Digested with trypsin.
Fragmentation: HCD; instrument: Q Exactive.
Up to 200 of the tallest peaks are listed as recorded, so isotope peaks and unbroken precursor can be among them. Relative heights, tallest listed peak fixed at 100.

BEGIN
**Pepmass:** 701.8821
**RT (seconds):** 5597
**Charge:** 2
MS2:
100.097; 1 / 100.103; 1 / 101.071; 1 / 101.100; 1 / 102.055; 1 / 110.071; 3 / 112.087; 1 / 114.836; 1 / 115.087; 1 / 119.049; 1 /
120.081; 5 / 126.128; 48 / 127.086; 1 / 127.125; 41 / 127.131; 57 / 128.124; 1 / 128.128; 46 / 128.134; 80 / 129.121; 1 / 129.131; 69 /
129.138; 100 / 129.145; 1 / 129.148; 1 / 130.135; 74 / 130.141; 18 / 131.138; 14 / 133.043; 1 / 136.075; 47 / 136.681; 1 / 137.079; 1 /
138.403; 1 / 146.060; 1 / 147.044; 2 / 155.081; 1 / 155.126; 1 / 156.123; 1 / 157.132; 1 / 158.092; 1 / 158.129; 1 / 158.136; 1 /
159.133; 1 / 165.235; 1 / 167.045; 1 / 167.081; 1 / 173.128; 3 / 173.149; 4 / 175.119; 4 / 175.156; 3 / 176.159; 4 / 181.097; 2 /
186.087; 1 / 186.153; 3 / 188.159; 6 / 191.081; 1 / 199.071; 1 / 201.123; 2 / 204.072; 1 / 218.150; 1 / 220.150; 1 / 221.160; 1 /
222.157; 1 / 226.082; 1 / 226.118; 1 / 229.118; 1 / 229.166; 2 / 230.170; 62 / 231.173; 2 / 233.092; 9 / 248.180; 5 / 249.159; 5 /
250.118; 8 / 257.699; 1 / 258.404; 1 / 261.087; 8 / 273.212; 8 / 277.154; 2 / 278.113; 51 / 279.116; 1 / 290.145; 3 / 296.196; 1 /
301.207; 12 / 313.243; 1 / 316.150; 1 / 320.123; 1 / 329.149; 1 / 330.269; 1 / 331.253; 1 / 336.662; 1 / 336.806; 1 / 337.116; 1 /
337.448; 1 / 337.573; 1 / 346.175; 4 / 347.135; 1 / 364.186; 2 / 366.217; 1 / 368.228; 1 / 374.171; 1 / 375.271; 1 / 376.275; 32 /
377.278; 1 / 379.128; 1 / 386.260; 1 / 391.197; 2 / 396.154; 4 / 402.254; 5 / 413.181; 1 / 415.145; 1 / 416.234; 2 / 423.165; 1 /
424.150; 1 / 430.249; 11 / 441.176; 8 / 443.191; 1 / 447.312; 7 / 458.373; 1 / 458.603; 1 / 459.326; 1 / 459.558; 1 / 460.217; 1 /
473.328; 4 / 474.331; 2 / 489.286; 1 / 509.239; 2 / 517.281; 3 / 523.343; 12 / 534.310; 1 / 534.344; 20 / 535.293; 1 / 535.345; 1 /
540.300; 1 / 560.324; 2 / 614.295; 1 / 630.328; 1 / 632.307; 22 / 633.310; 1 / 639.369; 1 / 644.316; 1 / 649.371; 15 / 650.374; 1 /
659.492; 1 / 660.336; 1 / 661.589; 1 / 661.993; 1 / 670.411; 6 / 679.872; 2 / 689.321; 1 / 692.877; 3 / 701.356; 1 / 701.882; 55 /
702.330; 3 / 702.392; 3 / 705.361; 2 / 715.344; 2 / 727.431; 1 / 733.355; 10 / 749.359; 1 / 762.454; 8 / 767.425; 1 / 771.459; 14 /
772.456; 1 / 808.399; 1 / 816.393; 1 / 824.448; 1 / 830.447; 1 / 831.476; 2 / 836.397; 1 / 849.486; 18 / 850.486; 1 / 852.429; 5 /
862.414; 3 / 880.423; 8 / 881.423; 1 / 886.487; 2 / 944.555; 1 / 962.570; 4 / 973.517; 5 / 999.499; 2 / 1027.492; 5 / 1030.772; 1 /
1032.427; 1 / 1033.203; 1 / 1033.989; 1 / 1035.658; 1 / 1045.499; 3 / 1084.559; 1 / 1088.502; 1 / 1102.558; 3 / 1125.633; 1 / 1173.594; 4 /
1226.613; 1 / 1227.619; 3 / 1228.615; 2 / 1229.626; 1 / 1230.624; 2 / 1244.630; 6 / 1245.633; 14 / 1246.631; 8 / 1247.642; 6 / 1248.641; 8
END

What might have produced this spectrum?
* [+229.1629]-AESDTFFK[+229.1629]: 0.99

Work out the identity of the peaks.
* 102.055 = imm(E)
* 120.081 = imm(F)
* 126.128 = reporter ion
* 127.125 = reporter ion
* 127.131 = reporter ion
* 128.124 = reporter ion
* 128.128 = reporter ion
* 128.134 = reporter ion
* 129.131 = reporter ion
* 129.138 = reporter ion
* 129.145 = reporter ion
* 130.135 = reporter ion
* 130.141 = reporter ion
* 131.138 = reporter ion
* 230.170 = intact tag
* 231.173 = intact tag iso1
* 273.212 = a1
* 301.207 = b1
* 376.275 = y1
* 377.278 = y1 iso1
* 402.254 = a2
* 430.249 = b2
* 489.286 = a3
* 517.281 = b3
* 523.343 = y2
* 614.295 = b4-H2O
* 632.307 = b4
* 633.310 = b4 iso1
* 670.411 = y3
* 692.877 = precursor-H2O^2
* 701.882 = precursor^2
* 705.361 = a5
* 715.344 = b5-H2O
* 733.355 = b5
* 771.459 = y4
* 772.456 = y4 iso1
* 852.429 = a6
* 862.414 = b6-H2O
* 880.423 = b6
* 881.423 = b6 iso1
* 886.487 = y5
* 973.517 = y6
* 999.499 = a7
* 1027.492 = b7
* 1084.559 = y7-H2O
* 1102.558 = y7

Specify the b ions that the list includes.
b1, b2, b3, b4, b5, b6 and b7.

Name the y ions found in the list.
y1, y2, y3, y4, y5, y6 and y7.